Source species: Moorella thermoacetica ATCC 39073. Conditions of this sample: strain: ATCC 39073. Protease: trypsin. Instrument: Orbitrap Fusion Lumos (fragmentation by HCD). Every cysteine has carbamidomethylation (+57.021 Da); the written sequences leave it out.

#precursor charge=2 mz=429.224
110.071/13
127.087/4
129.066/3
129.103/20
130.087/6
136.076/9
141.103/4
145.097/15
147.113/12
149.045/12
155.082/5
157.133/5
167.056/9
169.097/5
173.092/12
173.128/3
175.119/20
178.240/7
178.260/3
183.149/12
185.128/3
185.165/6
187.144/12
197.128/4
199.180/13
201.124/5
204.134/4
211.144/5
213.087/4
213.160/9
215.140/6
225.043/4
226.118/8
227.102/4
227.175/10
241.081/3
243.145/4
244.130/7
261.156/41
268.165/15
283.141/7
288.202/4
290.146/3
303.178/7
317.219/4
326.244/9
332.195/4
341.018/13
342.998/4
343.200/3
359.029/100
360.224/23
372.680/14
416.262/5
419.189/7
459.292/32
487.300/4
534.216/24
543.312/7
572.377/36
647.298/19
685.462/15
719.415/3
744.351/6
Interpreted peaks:
| m/z | ion |
|---|---|
| 175.12 | y1 |
| 290.15 | y2 |
| 419.19 | y3 |
| 534.22 | y4 |
| 647.30 | y5 |
| 744.35 | y6 |
| 372.68 | y6(2+) |
| 211.14 | b2 |
| 183.15 | a2 |
Rank 1: LPLN(+0.98)EDR
Est. probability: 99%
Monoisotopic mass: 856.4290 Da
Bonds covered: 6 of 6
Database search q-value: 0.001